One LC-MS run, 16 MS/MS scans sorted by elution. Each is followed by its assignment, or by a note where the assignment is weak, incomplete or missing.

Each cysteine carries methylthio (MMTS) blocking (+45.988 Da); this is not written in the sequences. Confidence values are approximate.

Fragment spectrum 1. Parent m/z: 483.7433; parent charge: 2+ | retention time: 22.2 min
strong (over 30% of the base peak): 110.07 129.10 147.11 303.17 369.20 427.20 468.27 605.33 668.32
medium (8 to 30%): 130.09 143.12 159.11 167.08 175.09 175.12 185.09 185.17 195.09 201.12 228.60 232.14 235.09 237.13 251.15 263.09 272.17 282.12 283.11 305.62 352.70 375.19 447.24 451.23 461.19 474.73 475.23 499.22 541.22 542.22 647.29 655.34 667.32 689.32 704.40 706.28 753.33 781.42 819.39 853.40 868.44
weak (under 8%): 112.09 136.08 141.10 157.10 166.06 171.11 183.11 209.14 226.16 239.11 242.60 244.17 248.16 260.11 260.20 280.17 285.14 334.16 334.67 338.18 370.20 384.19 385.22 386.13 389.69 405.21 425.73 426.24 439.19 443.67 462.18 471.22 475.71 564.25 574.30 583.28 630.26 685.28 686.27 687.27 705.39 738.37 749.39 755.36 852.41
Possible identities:
#1 ICVHVHGR | 0.99
Peak assignments: imm H 110.07, imm R-NH3 112.09, y1 175.12, y2 232.14, a2 235.09, b2 263.09, y5++ 303.17, a3 334.16, y6++ 352.70, y3 369.20, int CVH 386.13, y7++ 427.20, y4 468.27, parent-H2O++ 474.73, parent-NH3++ 475.23, b4 499.22, y5 605.33, y6 704.40, y7 853.40

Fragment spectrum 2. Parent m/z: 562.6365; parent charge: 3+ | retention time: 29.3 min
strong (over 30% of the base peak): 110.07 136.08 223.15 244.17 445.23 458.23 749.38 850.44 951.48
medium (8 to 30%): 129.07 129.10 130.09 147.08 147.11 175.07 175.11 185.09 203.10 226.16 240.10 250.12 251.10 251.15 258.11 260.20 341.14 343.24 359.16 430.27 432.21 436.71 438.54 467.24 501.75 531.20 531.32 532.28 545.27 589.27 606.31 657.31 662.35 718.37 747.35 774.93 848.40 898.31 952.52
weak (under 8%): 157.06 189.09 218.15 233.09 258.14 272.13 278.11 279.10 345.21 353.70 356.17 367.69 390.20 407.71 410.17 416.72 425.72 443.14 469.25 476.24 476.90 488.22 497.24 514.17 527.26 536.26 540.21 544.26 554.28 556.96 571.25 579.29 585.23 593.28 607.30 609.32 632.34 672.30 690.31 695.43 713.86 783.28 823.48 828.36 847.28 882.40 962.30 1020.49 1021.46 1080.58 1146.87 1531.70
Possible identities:
#1 HIAFHQEQGHQLLK | 0.99
Peak assignments: imm H 110.07, y1-H2O 129.10, y1-NH3 130.09, y1 147.11, a2 223.15, b2 251.15, y2 260.20, b6++ 367.69, b7++ 432.21, b4 469.25, y9-NH3++ 532.28, parent-NH3+++ 556.96, b10++ 593.28, b5 606.31, y10++ 609.32, b11++ 657.31, y6 695.43, b12++ 713.86, y12++ 718.37, y13++ 774.93, y7 823.48, y8 952.52, y9 1080.58

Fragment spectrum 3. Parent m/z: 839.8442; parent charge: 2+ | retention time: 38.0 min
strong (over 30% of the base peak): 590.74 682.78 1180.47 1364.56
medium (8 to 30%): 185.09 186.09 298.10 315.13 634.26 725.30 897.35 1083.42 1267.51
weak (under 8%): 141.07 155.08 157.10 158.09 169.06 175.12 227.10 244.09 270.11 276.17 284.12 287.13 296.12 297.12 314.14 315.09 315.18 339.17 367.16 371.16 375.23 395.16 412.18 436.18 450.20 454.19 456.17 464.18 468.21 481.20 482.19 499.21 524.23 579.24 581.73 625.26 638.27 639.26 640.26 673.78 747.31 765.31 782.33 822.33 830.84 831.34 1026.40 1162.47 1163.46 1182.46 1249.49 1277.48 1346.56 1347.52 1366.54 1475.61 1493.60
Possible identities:
#1 ANEPSPGEGDSNCVTR | 0.99
Peak assignments: int PG 155.08, int PS-CO 157.10, a2 158.09, b2-NH3 169.06, y1 175.12, int PS 185.09, b2 186.09, int EP 227.10, int NE 244.09, y2 276.17, int PGE 284.12, a3 287.13, int EPS-H2O 296.12, b3-H2O 297.12, b3-NH3 298.10, int EPS 314.14, b3 315.13, int PSPG 339.17, int SPGE 371.16, y3 375.23, b4-NH3 395.16, b4 412.18, int PGEGD 456.17, int PSPGE 468.21, b5-H2O 481.20, b5-NH3 482.19, b5 499.21, y4 524.23, b6-NH3 579.24, y11-H2O++ 581.73, y11++ 590.74, y12-H2O++ 625.26, y12++ 634.26, y5 638.27, y13-H2O++ 673.78, y13++ 682.78, y6 725.30, y14++ 747.31, b8-NH3 765.31, b8 782.33, b9-NH3 822.33, parent-H2O++ 830.84, parent-NH3++ 831.34, y8 897.35, y9 1026.40, y10 1083.42, y11-H2O 1162.47, y11 1180.47, y12-H2O 1249.49, y12 1267.51, y13-NH3 1347.52, y13 1364.56, y14 1493.60

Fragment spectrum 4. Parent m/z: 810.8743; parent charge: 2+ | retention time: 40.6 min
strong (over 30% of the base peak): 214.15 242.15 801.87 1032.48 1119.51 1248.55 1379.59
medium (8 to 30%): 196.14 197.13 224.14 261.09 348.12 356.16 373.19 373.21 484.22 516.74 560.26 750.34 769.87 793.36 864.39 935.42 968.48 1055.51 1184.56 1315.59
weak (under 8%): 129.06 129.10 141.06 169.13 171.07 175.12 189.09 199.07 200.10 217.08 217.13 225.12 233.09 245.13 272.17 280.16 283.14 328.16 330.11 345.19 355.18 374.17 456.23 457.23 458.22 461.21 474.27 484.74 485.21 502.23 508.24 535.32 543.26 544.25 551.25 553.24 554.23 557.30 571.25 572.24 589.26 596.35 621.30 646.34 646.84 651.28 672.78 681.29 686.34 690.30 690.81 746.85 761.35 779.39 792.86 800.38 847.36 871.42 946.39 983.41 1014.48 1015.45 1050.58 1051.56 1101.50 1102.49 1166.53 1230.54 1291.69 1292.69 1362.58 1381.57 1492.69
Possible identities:
#1 QLMESPANEM[Oxidation]TPTR | 0.99
Peak assignments: y1 175.12, int ES-CO 189.09, int ES-H2O 199.07, a2 214.15, int ES 217.08, b2-H2O 224.14, b2-NH3 225.12, int ME-CO 233.09, b2 242.15, int LM 245.13, int ME 261.09, int PAN 283.14, int MES-H2O 330.11, a3 345.19, int MES 348.12, b3-H2O 355.18, b3-NH3 356.16, b3 373.19, int LME 374.17, int LMES 461.21, y4 474.27, b4-H2O 484.22, y9-CH4SO++ 484.74, b4-NH3 485.21, b4 502.23, y9-NH3++ 508.24, y9++ 516.74, y10-H2O++ 551.25, y5-CH4SO 557.30, y10++ 560.26, b5-H2O 571.25, b5-NH3 572.24, b5 589.26, y5 621.30, y12-H2O++ 681.29, y12++ 690.30, y13++ 746.85, y6 750.34, y7-CH4SO 800.38, parent-H2O++ 801.87, y7-NH3 847.36, y7 864.39, y8-CH4SO 871.42, y8 935.42, y9-CH4SO 968.48, b9-NH3 983.41, y9-H2O 1014.48, y9-NH3 1015.45, y9 1032.48, y10-CH4SO 1055.51, y10-H2O 1101.50, y10-NH3 1102.49, y10 1119.51, y11-CH4SO 1184.56, y11 1248.55, y12-CH4SO 1315.59, y12-NH3 1362.58, y12 1379.59

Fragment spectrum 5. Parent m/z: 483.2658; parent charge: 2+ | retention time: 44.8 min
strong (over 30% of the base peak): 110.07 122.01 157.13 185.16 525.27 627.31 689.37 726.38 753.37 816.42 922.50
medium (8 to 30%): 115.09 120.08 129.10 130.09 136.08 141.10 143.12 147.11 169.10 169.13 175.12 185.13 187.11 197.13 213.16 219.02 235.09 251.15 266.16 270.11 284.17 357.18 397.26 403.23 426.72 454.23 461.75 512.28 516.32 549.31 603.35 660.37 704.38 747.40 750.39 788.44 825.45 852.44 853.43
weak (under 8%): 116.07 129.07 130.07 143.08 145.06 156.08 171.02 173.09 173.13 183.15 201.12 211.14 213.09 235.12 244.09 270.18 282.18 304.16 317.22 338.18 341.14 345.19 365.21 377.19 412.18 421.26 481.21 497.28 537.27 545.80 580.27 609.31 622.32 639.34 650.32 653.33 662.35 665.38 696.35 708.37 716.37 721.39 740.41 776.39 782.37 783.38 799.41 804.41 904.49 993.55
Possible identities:
#1 IVGM[Oxidation]QFVR | 0.99
Peak assignments: imm F 120.08, y1 175.12, a2 185.16, b2 213.16, b3 270.18, y6-CH4SO++ 345.19, y6++ 377.19, y3 421.26, y7++ 426.72, y4 549.31, y6-CH4SO 689.37, y5 696.35, y6 753.37, y7-CH4SO 788.44, y7 852.44
Likely co-fragmented peptide: LAGDPAPVVNDIHK (3+, m/z 482.60): y1 147.11, b2 185.13, y2 284.17, b4 357.18, y3 397.26, b5 454.23, y4 512.28, b6 525.27, b7 622.32, b8 721.39

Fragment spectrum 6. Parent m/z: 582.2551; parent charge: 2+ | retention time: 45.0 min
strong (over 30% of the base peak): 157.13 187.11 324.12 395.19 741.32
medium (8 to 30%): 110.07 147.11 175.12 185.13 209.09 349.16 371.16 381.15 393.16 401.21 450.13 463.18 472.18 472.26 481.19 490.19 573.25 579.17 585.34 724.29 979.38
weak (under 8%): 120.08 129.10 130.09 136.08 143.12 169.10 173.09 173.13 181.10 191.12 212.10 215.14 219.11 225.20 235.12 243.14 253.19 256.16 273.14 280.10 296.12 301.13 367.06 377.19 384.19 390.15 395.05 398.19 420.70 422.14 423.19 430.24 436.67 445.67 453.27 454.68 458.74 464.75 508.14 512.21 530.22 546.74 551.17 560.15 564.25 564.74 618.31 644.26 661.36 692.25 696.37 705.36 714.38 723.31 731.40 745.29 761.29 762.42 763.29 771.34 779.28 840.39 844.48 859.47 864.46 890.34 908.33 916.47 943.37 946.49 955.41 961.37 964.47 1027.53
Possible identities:
#1 [Gln->pyro-Glu]-QPDVPNHPCK | 0.99
Peak assignments: imm H 110.07, y1-H2O 129.10, y1-NH3 130.09, y1 147.11, a2 181.10, b2 209.09, a3 296.12, b3 324.12, int PNH 349.16, y6++ 371.16, y3 393.16, y7++ 420.70, y4-H2O 512.21, y4 530.22, parent-H2O++ 573.25, y5 644.26, y6-NH3 724.29, y6 741.32, b7 771.34, y7 840.39, y8 955.41

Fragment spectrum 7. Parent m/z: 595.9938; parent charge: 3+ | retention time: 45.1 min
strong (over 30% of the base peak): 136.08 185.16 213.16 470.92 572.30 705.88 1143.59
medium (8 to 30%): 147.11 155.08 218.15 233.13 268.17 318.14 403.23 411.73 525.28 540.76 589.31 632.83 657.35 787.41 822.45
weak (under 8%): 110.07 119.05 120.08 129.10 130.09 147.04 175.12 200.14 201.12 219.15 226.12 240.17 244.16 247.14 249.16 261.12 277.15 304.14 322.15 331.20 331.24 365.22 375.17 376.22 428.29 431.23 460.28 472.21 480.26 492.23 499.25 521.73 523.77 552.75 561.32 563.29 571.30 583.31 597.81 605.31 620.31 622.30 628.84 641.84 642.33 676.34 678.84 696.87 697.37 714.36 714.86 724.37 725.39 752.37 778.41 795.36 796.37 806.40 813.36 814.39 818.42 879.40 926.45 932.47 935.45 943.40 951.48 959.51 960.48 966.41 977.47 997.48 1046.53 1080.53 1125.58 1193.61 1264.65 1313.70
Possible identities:
#1 VIYPGLPSHPQHELAK | 0.99
Peak assignments: imm H 110.07, y1-H2O 129.10, y1-NH3 130.09, imm Y 136.08, y1 147.11, int PG 155.08, a2 185.16, y2-H2O 200.14, y2-NH3 201.12, b2 213.16, y2 218.15, int PQ 226.12, int YP-CO 233.13, int IY-CO 249.16, int YP 261.12, int PGL 268.17, int IY 277.15, int PSH-H2O 304.14, int YPG 318.14, int PSH 322.15, int PGLP 365.22, b3 376.22, y7++ 411.73, int IYPG 431.23, y13+++ 470.92, y8++ 480.26, y9++ 523.77, y14+++ 525.28, y10-H2O++ 563.29, y10++ 572.30, int PGLPSH 589.31, y11++ 628.84, y12++ 657.35, int PQHELA 676.34, y13-H2O++ 696.87, y13-NH3++ 697.37, y13++ 705.88, y6 725.39, y14-H2O++ 778.41, y14++ 787.41, y7 822.45, y8 959.51, y9 1046.53, y10-H2O 1125.58, y10 1143.59, y12 1313.70

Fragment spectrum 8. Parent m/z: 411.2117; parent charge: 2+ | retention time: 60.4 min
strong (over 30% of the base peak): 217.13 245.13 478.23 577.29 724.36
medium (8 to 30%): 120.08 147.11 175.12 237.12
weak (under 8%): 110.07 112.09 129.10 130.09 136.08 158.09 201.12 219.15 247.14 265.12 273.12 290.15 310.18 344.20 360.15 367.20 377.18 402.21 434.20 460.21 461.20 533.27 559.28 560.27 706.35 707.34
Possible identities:
#1 PFLSDSR | 0.40
#2 FPLSDSR | 0.20
#3 PFSTVDR | 0.15
Peak assignments, taking the likeliest candidate: imm R-NH3 112.09, imm F 120.08, y1-NH3 158.09, y1 175.12, int LS 201.12, a2 217.13, b2 245.13, y3-NH3 360.15, y3 377.18, parent-H2O++ 402.21, y5-H2O 559.28, b5 560.27, y5 577.29, y6-H2O 706.35, y6-NH3 707.34, y6 724.36

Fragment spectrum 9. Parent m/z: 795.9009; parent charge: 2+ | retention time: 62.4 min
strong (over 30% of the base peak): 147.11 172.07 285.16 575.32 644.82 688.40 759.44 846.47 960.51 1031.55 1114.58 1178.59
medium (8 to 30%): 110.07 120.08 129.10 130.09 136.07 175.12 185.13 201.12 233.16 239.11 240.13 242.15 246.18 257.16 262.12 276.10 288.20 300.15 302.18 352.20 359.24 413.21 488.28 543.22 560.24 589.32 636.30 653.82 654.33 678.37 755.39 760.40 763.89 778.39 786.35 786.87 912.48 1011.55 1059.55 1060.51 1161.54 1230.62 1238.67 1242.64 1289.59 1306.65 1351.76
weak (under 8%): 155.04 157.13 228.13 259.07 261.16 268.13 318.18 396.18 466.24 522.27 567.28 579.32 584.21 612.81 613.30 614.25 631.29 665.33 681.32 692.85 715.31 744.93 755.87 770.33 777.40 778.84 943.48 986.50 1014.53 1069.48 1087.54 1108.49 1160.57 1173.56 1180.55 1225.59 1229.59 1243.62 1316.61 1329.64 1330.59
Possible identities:
#1 GNIQM[Oxidation]ANSAISEALR | 0.99
Peak assignments: b2-NH3 155.04, int AI-CO 157.13, b2 172.07, y1 175.12, int AI 185.13, int IS 201.12, int NI 228.13, int IQ 242.15, a3 257.16, b3-NH3 268.13, int QM[Oxidation] 276.10, b3 285.16, y2 288.20, y3 359.24, b4-NH3 396.18, b4 413.21, y4 488.28, b5-NH3 543.22, y5 575.32, b6-NH3 614.25, b6 631.29, y12-H2O++ 644.82, y12++ 653.82, y6 688.40, y7 759.44, y8 846.47, y9-NH3 943.48, y9 960.51, y10-NH3 1014.53, y10 1031.55, y11-CH4SO 1114.58, y11-H2O 1160.57, y11 1178.59, y12-CH4SO 1242.64, y12 1306.65

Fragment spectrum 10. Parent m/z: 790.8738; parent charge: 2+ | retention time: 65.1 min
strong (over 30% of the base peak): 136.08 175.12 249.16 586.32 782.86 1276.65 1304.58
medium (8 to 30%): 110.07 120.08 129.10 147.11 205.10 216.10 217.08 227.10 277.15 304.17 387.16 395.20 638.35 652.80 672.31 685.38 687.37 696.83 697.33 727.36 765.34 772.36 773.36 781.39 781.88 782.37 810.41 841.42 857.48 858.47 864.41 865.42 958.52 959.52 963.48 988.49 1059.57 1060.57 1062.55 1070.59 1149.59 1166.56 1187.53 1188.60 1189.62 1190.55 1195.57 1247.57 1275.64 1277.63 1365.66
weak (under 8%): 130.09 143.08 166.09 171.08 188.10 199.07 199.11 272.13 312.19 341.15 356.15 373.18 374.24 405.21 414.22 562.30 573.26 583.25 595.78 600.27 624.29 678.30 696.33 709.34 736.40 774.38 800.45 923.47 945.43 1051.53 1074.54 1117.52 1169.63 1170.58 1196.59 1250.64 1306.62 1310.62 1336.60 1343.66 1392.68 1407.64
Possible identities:
#1 NTDTSVVVSWEESK | 0.90
Peak assignments: y1-H2O 129.10, y1-NH3 130.09, y1 147.11, a2 188.10, b2-NH3 199.07, b2 216.10, b6-H2O 600.27, y5 678.30, y6 765.34, parent-H2O++ 781.88, parent-NH3++ 782.37, y7 864.41, y8 963.48, y9 1062.55, y10 1149.59, y11 1250.64, y12 1365.66

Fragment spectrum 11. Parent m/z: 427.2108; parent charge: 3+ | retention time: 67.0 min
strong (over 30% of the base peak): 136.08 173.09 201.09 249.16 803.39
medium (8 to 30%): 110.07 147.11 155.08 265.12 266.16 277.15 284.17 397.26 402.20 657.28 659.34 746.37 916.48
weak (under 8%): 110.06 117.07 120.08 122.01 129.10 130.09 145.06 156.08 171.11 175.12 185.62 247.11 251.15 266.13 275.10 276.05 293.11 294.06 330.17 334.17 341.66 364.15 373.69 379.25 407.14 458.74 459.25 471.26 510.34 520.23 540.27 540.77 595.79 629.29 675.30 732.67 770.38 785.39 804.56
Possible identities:
#1 AEYLGSCLLHK | 0.99
Peak assignments: imm H 110.07, int GS-CO 117.07, y1-H2O 129.10, y1-NH3 130.09, imm Y 136.08, int GS 145.06, y1 147.11, int LG 171.11, a2 173.09, b2 201.09, int YL-CO 249.16, int LH 251.15, int EY-CO 265.12, y2-H2O 266.16, int EY-H2O 275.10, int YL 277.15, y2 284.17, int EY 293.11, int GSC 294.06, y5++ 330.17, int YLG 334.17, b3 364.15, y6++ 373.69, y3-H2O 379.25, y3 397.26, y7++ 402.20, int LGSC 407.14, y8++ 458.74, y4 510.34, y9++ 540.27, y9++ isotope 540.77, y10-H2O++ 595.79, y5 659.34, y6 746.37, y7-H2O 785.39, y7 803.39, y8 916.48

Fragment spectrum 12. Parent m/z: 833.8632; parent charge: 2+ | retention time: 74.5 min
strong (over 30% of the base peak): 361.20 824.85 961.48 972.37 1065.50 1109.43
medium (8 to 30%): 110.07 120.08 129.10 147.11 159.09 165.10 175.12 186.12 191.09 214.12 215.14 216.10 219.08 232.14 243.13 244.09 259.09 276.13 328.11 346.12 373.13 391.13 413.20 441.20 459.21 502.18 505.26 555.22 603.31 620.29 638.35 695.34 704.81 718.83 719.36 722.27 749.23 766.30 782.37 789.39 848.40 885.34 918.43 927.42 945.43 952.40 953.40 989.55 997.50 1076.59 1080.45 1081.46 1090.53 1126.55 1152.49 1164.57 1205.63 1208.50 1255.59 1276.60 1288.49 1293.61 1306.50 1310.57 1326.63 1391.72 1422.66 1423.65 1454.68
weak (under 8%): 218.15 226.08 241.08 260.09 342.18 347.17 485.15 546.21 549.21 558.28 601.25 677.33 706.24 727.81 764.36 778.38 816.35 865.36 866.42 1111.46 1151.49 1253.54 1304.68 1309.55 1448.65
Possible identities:
#1 EESIVHSYPCDWR | 0.90
Peak assignments: imm H 110.07, imm W 159.09, y1 175.12, b2-H2O 241.08, b2 259.09, b3-H2O 328.11, b3 346.12, y2 361.20, b4-H2O 441.20, b4 459.21, y8-H2O++ 546.21, y8++ 555.22, b5 558.28, b6-H2O 677.33, b6 695.34, y11++ 704.81, y5 722.27, b7-H2O 764.36, b7 782.37, parent-H2O++ 824.85, y6 885.34, b8-H2O 927.42, b8 945.43, y7 972.37, y8 1109.43, y9 1208.50, b11-H2O 1288.49, b11 1306.50
Likely co-fragmented peptide: FQSVESGANNVVFIR (2+, m/z 833.93): b2 276.13, y9 989.55, y10 1076.59, y11 1205.63, y13 1391.72

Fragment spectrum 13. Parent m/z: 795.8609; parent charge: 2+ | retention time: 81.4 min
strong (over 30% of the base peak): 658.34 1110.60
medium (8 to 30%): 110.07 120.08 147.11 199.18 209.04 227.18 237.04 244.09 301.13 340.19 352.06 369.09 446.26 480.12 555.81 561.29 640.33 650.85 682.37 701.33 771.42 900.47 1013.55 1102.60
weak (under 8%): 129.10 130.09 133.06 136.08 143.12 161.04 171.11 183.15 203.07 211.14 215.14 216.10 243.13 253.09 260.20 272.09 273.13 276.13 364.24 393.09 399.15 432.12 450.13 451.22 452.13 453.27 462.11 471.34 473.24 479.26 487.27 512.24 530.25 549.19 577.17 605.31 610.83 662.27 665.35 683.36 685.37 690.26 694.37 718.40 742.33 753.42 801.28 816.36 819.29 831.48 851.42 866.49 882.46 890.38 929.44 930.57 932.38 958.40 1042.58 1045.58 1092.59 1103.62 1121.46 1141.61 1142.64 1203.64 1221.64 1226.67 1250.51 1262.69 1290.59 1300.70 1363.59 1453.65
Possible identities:
#1 HYCVILDPMGPDGK | 0.90
Peak assignments: imm H 110.07, y1-H2O 129.10, y1-NH3 130.09, imm Y 136.08, y1 147.11, a2 273.13, b2 301.13, b3-H2O 432.12, b3 450.13, y5 473.24, b4 549.19, b5 662.27, y7 701.33, y8 816.36, b7 890.38, y9 929.44, y12 1290.59, y13 1453.65

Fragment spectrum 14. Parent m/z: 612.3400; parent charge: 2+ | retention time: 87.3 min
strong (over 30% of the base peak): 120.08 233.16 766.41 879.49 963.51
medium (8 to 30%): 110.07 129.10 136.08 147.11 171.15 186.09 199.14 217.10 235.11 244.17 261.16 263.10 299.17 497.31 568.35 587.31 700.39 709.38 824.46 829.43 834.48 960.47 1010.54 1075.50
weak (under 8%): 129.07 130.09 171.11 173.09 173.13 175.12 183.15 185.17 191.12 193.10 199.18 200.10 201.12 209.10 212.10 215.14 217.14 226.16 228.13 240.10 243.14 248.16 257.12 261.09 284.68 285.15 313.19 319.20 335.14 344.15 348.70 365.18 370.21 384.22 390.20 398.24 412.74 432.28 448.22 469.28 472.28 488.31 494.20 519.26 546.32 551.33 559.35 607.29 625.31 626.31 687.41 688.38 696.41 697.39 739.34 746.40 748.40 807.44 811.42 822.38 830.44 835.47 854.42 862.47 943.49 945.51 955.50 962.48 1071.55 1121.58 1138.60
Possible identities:
#1 FLEFQAEVLK | 0.99
Peak assignments: imm F 120.08, y1-H2O 129.10, y1-NH3 130.09, y1 147.11, a2 233.16, b2 261.16, b3 390.20, y4 488.31, b4-H2O 519.26, y5 559.35, y6 687.41, y7 834.48, y8-H2O 945.51, y8 963.51
Likely co-fragmented peptide: FDMELDDLPK (2+, m/z 611.79): y2 244.17, b2 263.10, y4 472.28, y5 587.31, y6 700.39, y8 960.47, y9 1075.50

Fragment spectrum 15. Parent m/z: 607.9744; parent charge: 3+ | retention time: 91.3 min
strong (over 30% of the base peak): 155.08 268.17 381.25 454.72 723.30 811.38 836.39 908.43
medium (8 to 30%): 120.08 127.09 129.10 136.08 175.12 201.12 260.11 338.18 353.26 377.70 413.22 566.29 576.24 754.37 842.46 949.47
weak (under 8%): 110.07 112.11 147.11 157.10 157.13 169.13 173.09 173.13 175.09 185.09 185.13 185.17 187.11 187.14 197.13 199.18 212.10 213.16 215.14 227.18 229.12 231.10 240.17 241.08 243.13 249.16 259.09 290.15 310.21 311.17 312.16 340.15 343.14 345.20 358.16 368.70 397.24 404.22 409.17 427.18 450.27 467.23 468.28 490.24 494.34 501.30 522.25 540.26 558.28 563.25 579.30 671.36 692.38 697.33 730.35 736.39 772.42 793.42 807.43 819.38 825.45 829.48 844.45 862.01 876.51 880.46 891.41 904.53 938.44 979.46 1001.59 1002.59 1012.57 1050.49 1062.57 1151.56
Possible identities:
#1 EEVSLLTAAPGGMVEYR | 0.99
Peak assignments: imm Y 136.08, y1 175.12, int PGG 212.10, a2 231.10, b2-H2O 241.08, b2 259.09, y2 338.18, b3-H2O 340.15, int PGGM 343.14, b3 358.16, b4-H2O 427.18, y8++ 454.72, y3 467.23, y9++ 490.24, b5-H2O 540.26, b5 558.28, y4 566.29, b6 671.36, y5 697.33, b7 772.42, y7 811.38, y8-NH3 891.41, y8 908.43, y9 979.46, y10 1050.49, y11 1151.56

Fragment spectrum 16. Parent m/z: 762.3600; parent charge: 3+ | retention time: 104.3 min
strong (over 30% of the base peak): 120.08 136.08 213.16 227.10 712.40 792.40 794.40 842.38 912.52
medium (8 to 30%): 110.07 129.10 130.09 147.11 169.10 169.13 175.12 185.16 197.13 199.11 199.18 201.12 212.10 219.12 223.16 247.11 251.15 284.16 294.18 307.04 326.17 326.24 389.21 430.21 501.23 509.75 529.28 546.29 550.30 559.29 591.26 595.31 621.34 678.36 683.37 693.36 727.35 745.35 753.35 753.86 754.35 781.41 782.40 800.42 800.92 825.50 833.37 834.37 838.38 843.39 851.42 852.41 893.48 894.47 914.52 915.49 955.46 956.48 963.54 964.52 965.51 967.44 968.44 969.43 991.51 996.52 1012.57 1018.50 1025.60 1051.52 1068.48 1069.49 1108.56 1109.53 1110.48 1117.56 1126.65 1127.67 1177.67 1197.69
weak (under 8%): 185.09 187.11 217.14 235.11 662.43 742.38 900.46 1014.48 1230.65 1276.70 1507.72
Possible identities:
#1 ICTVQPNPDYGSAVTFLEER | 0.90
Peak assignments: imm F 120.08, imm Y 136.08, y1 175.12, y4 546.29, b5 591.26, y5 693.36, y6 794.40, y7 893.48, y8 964.52, y9 1051.52, y10 1108.56
Likely co-fragmented peptide: VLLATLSIPITPER (2+, m/z 761.97): b2 213.16, b3 326.24, y6 712.40, y8 912.52, y9 1025.60, y10 1126.65, y11 1197.69

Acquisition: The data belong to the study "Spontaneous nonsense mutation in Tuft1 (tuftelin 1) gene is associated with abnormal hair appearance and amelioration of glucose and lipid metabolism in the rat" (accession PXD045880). Sample from Rattus norvegicus. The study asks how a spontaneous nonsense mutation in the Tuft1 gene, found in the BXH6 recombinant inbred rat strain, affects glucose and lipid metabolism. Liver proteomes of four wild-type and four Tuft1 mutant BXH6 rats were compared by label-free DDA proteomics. Experimental condition: strain: BXH6 recombinant inbred; material: liver; genotype: Tuft1 nonsense mutant. Protease: trypsin. Instrument used: Orbitrap Exploris 480. Fragmentation used: HCD.